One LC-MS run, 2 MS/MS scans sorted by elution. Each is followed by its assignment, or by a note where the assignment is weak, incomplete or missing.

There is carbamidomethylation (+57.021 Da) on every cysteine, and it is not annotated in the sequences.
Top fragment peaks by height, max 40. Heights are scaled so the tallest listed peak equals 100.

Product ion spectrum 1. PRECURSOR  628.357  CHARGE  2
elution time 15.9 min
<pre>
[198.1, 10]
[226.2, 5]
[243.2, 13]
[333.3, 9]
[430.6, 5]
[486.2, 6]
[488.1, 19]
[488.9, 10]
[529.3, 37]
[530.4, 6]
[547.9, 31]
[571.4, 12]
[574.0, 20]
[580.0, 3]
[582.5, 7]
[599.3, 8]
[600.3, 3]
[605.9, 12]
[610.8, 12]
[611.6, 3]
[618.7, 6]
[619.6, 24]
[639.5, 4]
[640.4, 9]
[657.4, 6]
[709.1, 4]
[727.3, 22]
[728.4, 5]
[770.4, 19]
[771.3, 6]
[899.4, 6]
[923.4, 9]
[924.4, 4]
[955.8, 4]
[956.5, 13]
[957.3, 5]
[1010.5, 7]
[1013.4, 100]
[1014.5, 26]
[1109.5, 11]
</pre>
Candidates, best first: unassigned
Precursor neutral mass: 1254.699 Da

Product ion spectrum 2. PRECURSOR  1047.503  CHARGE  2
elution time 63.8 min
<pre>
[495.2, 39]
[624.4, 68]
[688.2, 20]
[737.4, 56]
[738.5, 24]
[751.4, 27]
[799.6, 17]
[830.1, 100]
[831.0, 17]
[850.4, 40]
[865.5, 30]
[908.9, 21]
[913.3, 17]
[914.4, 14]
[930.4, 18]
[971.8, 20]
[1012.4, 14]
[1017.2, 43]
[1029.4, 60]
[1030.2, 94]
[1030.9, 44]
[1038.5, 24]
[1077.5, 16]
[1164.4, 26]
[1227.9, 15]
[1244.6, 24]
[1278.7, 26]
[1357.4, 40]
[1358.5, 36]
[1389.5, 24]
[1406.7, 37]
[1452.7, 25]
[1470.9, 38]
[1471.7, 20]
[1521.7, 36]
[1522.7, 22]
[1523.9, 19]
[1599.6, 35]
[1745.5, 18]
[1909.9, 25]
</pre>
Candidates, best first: none found
Precursor neutral mass: 2092.991 Da

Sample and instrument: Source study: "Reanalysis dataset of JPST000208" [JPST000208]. This sample is of Homo sapiens origin. Proteins were proteolysed with trypsin. Instrument | LTQ Orbitrap Velos. Fragment masses are of low resolution, good to about 0.5 m/z.